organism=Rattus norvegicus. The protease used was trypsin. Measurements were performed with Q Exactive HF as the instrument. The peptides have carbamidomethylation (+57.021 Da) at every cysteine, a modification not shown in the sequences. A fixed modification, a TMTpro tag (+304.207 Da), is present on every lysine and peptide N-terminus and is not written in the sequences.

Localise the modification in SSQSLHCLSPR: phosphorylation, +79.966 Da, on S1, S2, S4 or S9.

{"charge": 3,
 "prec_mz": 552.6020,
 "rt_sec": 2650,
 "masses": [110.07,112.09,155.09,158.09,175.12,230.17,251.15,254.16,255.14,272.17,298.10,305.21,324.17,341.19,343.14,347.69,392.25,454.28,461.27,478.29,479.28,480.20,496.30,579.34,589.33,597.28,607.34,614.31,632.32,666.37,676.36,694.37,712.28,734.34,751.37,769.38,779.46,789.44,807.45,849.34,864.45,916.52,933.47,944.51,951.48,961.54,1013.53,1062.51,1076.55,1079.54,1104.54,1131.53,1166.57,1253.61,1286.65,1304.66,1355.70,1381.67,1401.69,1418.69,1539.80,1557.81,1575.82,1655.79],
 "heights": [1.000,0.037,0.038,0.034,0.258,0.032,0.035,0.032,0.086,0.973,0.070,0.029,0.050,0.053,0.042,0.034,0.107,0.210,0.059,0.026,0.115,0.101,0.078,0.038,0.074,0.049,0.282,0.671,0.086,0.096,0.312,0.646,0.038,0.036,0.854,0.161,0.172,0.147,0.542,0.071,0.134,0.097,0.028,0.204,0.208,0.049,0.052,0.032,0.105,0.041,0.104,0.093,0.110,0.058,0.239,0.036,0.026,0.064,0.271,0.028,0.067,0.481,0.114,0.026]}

b4 at 694.37, b5 at 807.45 and b6 at 944.51 can be matched with the modification on S9, but not with it on S4. Take b3 at 607.34, b4 at 694.37 and b5 at 807.45: this evidence fits S9 and not S2. S9 fits b3 at 607.34, b4 at 694.37 and b5 at 807.45; the alternative, S1, fails to. site: S9 | peptide: SSQSLHCLS[Phospho]PR.

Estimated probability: 0.99
Peak annotations: immonium H 110.07, immonium R-NH3 112.09, y1-NH3 158.09, y1 175.12, internal LH 251.15, y2-H2O 254.16, y2-NH3 255.14, y2 272.17, internal HC 298.10, tag ion 305.21, y3-H3PO4 341.19, b1 392.25, y4-H3PO4 454.28, b2-H2O 461.27, b2 479.28, a3 579.34, b3-H2O 589.33, b3 607.34, y5-H3PO4 614.31, a4 666.37, b4-H2O 676.36, b4 694.37, y5 712.28, y6-H3PO4 751.37, a5 779.46, b5-H2O 789.44, b5 807.45, y6 849.34, y7-H3PO4 864.45, a6 916.52, b6 944.51, y8-H3PO4 951.48, a7 1076.55, y9-H3PO4 1079.54, b7 1104.54, y10-H3PO4 1166.57, b9-H3PO4 1286.65, precursor 1655.79